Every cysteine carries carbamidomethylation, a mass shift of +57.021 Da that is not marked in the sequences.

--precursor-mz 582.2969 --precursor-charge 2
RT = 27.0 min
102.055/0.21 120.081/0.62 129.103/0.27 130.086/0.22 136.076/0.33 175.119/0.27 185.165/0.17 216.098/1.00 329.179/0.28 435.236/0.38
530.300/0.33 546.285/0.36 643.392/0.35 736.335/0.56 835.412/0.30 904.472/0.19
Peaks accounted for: y1 +R 175.119, y3 +YP 435.236, y5 +WD 736.335, y6 +V 835.412, b2 +TN 216.098, b3 +L 329.179, Y immonium 136.076
Proposed peptide: TNLVWDYPR
Reliability: 0.99
PTMs: none; Chemical formula: C54H78N14O15; Theoretical neutral mass: 1162.5771 Da; Precursor error: +1.8 ppm; Explained intensity: 53%; Bond coverage: 5 of 8; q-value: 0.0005; Organism: Anncaliia algerae; Order taken from the database: T1-N2, W5-D6, Y7-P8

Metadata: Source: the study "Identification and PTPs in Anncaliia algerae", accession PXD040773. Taxonomy: Anncaliia algerae. The study sought new polar tube proteins of the microsporidian Anncaliia algerae. Polar tubes were purified from germinated spores, and their proteins were extracted in three ways (total extract, SDS extract, and sequential SDS then DTT extract) and identified by LC-MS/MS. Sample conditions: material: purified polar tubes from germinated spores; extract: sequential extract: 2.5% SDS, then 2.5% SDS with 100 mM DTT. Enzymatic digestion was performed using trypsin. Fragment spectra were generated by HCD and measured on Q Exactive HF.